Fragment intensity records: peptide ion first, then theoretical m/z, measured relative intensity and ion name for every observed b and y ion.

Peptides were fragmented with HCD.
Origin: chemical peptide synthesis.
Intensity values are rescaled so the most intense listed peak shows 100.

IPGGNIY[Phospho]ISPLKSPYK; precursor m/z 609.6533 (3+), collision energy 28
<pre>
147.113 [15] <y1>
211.144 [7] <b2>
407.229 [11] <y3>
416.750 [41] <y7^2>
439.230 [11] <b5>
460.266 [15] <y8^2>
494.261 [19] <y4>
552.314 [11] <b6>
622.356 [19] <y5>
638.323 [11] <y10^2>
694.865 [7] <y11^2>
735.440 [7] <y6>
780.397 [15] <y13^2>
795.344 [33] <b7>
808.908 [67] <y14^2>
832.493 [56] <y7>
857.434 [100] <y15^2>
919.525 [22] <y8>
995.460 [7] <b9>
1032.609 [11] <y9>
1205.597 [4] <b11>
1275.638 [7] <y10>
</pre>

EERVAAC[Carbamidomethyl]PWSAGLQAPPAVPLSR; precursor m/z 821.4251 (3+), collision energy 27
<pre>
370.227 [4] <y7^2>
418.753 [55] <y8^2>
454.272 [3] <y9^2>
472.288 [17] <y4>
550.253 [3] <b9^2>
571.356 [2] <y5>
585.299 [3] <b5>
593.769 [4] <b10^2>
629.288 [2] <b11^2>
656.336 [5] <b6>
657.798 [15] <b12^2>
714.340 [7] <b13^2>
739.446 [13] <y7>
778.370 [9] <b14^2>
813.888 [26] <b15^2>
816.367 [15] <b7>
823.954 [2] <y16^2>
836.499 [100] <y8>
862.415 [1] <b16^2>
907.536 [25] <y9>
995.994 [2] <b19^2>
1035.595 [14] <y10>
1099.499 [6] <b9>
1186.531 [4] <b10>
1205.700 [4] <y12>
1257.568 [5] <b11>
1276.737 [2] <y13>
1314.590 [6] <b12>
1363.769 [1] <y14>
1427.674 [4] <b13>
1555.732 [2] <b14>
1626.769 [10] <b15>
</pre>

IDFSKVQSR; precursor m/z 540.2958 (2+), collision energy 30
<pre>
175.119 [12] <y1>
229.118 [42] <b2>
262.151 [8] <y2>
309.190 [8] <y5^2>
352.706 [15] <y6^2>
376.187 [8] <b3>
390.210 [19] <y3>
426.240 [100] <y7^2>
483.754 [92] <y8^2>
489.278 [54] <y4>
617.373 [31] <y5>
690.382 [4] <b6>
704.405 [50] <y6>
851.473 [35] <y7>
966.500 [23] <y8>
</pre>

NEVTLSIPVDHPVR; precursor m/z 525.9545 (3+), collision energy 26
<pre>
175.119 [2] <y1>
244.093 [75] <b2>
254.653 [2] <y4^2>
343.161 [38] <b3>
371.240 [8] <y3>
410.227 [83] <y7^2>
444.209 [7] <b4>
466.769 [14] <y8^2>
508.299 [15] <y4>
510.285 [31] <y9^2>
566.827 [27] <y10^2>
617.351 [64] <y11^2>
623.326 [6] <y5>
644.325 [1] <b6>
666.885 [43] <y12^2>
722.394 [5] <y6>
731.407 [2] <y13^2>
819.447 [100] <y7>
932.531 [5] <y8>
1019.563 [12] <y9>
1132.647 [2] <y10>
</pre>

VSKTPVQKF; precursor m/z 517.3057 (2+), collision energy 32
<pre>
166.086 [10] <y1>
187.108 [20] <b2>
294.181 [44] <y2>
309.684 [2] <y5^2>
315.203 [22] <b3>
416.250 [45] <b4>
422.240 [19] <y3>
424.255 [24] <y7^2>
434.766 [4] <b8^2>
467.771 [41] <y8^2>
513.303 [6] <b5>
521.308 [4] <y4>
612.372 [10] <b6>
618.361 [100] <y5>
719.409 [67] <y6>
740.430 [14] <b7>
847.504 [29] <y7>
868.525 [3] <b8>
934.536 [35] <y8>
</pre>

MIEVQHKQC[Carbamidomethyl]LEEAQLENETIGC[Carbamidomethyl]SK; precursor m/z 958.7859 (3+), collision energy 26
<pre>
147.113 [15] <y1>
234.145 [30] <y2>
245.132 [37] <b2>
374.174 [41] <b3>
394.175 [19] <y3>
451.197 [93] <y4>
473.243 [15] <b4>
564.281 [37] <y5>
634.318 [15] <b10^2>
665.329 [48] <y6>
698.839 [30] <b11^2>
738.360 [11] <b6>
763.361 [22] <b12^2>
794.371 [11] <y7>
798.879 [48] <b13^2>
862.908 [44] <b14^2>
866.455 [15] <b7>
908.414 [70] <y8>
919.450 [15] <b15^2>
983.972 [22] <b16^2>
1037.457 [100] <y9>
1068.999 [11] <y18^2>
1105.514 [11] <b18^2>
1137.528 [11] <y19^2>
1150.541 [74] <y10>
1154.545 [11] <b9>
1278.599 [37] <y11>
1349.637 [11] <y12>
1396.671 [11] <b11>
1478.679 [19] <y13>
</pre>

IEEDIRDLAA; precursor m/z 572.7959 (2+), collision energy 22
<pre>
161.092 [22] <y2>
243.134 [64] <b2>
274.176 [2] <y3>
372.177 [7] <b3>
436.211 [7] <b7^2>
451.733 [2] <y8^2>
487.203 [5] <b4>
492.753 [28] <b8^2>
516.254 [4] <y9^2>
528.272 [51] <b9^2>
545.304 [10] <y5>
600.288 [3] <b5>
658.388 [11] <y6>
756.389 [6] <b6>
773.415 [20] <y7>
871.416 [10] <b7>
902.458 [100] <y8>
984.500 [35] <b8>
1031.500 [28] <y9>
1055.537 [6] <b9>
</pre>

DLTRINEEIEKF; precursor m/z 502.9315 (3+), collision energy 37
<pre>
166.086 [48] <y1>
229.118 [36] <b2>
243.637 [3] <b4^2>
268.658 [4] <y4^2>
294.181 [100] <y2>
330.166 [2] <b3>
421.722 [2] <b7^2>
423.224 [33] <y3>
486.267 [37] <b4>
536.308 [26] <y4>
589.314 [4] <y9^2>
599.351 [11] <b5>
639.838 [30] <y10^2>
665.350 [10] <y5>
696.380 [6] <y11^2>
713.394 [21] <b6>
794.393 [3] <y6>
842.437 [20] <b7>
908.436 [3] <y7>
971.479 [12] <b8>
</pre>

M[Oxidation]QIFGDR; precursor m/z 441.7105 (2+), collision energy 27
<pre>
175.119 [14] <y1>
247.622 [3] <y4^2>
276.101 [35] <b2>
290.146 [4] <y2>
347.167 [32] <y3>
389.185 [23] <b3>
494.236 [100] <y4>
607.320 [76] <y5>
735.378 [13] <y6>
</pre>

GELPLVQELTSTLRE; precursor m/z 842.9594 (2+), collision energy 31
<pre>
148.060 [5] <y1>
187.071 [27] <b2>
300.155 [14] <b3>
304.162 [9] <y2>
397.208 [15] <b4>
417.246 [5] <y3>
510.292 [9] <b5>
518.293 [9] <y4>
538.783 [1] <y9^2>
588.317 [1] <y10^2>
605.325 [22] <y5>
609.361 [14] <b6>
693.385 [100] <y12^2>
706.373 [32] <y6>
737.419 [3] <b7>
749.927 [14] <y13^2>
769.433 [1] <b14^2>
819.457 [26] <y7>
866.462 [3] <b8>
948.500 [35] <y8>
979.546 [2] <b9>
1076.558 [70] <y9>
1175.627 [35] <y10>
1288.711 [13] <y11>
1385.763 [35] <y12>
</pre>

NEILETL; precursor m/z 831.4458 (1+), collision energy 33
<pre>
132.102 [2] <y1>
233.150 [16] <y2>
244.093 [88] <b2>
357.177 [100] <b3>
470.261 [10] <b4>
599.304 [7] <b5>
700.351 [3] <b6>
</pre>

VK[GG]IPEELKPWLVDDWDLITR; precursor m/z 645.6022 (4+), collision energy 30
<pre>
175.119 [10] <y1>
251.671 [4] <y4^2>
276.167 [27] <y2>
342.214 [26] <b2>
389.251 [58] <y3>
402.224 [8] <y6^2>
455.298 [62] <b3>
483.282 [3] <b11^3>
502.335 [63] <y4>
526.311 [2] <b8^2>
617.362 [100] <y5>
667.877 [23] <b10^2>
681.393 [5] <b5>
724.419 [34] <b11^2>
773.953 [11] <b12^2>
803.441 [24] <y6>
810.436 [9] <b6>
831.467 [7] <b13^2>
888.980 [26] <b14^2>
918.468 [17] <y7>
923.520 [15] <b7>
1033.495 [38] <y8>
1039.533 [7] <b16^2>
1051.615 [4] <b8>
1132.563 [5] <y9>
</pre>

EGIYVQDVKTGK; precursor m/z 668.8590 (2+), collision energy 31
<pre>
147.113 [7] <y1>
187.071 [47] <b2>
204.134 [16] <y2>
300.155 [64] <b3>
305.182 [34] <y3>
388.219 [7] <y7^2>
433.277 [34] <y4>
437.753 [9] <y8^2>
463.219 [19] <b4>
519.285 [52] <y9^2>
532.345 [29] <y5>
562.287 [7] <b5>
575.827 [12] <y10^2>
604.338 [13] <y11^2>
647.372 [47] <y6>
775.431 [100] <y7>
805.373 [5] <b7>
874.499 [91] <y8>
1037.563 [84] <y9>
1133.584 [2] <b10>
1207.668 [2] <y11>
</pre>